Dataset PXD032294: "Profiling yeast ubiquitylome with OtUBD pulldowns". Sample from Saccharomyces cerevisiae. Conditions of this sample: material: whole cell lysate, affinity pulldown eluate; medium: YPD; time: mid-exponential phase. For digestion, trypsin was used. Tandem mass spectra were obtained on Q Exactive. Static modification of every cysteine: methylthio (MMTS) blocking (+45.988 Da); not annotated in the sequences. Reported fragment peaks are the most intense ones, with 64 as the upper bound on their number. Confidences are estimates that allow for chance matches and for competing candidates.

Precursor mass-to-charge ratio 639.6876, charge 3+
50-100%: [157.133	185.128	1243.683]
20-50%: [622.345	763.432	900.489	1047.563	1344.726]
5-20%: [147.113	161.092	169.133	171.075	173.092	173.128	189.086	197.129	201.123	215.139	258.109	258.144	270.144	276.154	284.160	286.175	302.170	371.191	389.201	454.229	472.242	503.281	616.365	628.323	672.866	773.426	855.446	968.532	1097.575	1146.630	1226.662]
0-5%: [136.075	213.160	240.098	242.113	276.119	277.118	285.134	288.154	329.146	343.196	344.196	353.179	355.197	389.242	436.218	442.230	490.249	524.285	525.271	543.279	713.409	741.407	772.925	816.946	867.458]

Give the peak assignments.
147.113	y1 +K
276.154	y2 +E
389.242	y3 +L
503.281	y4 +N
616.365	y5 +L
763.432	y6 +F
900.489	y7 +H
1047.563	y8 +F
524.285	y8^2
1146.630	y9 +V
1243.683	y10 +P
622.345	y10^2
1344.726	y11 +T
672.866	y11^2
772.925	y13^2 +SL
185.128	b2 +IA
286.175	b3 +T
258.144	y2-18
1226.662	y10-17
355.197	b4-18
442.230	b5-18
157.133	a2
161.092	int. TS-28
169.133	int. PV-28
171.075	int. TS-18
173.092	int. AT
173.128	int. SL-28
189.086	int. TS
197.129	int. PV
201.123	int. SL
215.139	int. LT
258.109	int. TSS-18
270.144	int. SSL-18
276.119	int. TSS
284.160	int. SLT-18
285.134	int. FH
288.154	int. SSL
302.170	int. SLT
344.196	int. PVF
389.201	int. TSSL
628.323	int. PVFHF
741.407	int. PVFHFL

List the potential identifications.
IATSSLTPVFHFLNLEK (confidence 99%)

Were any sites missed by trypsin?
Zero.

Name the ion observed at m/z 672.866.
The ion y11^2 gives the peak at m/z 672.866; it corresponds to the last 11 residues (TPVFHFLNLEK), charge 2+.

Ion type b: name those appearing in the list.
b2 and b3.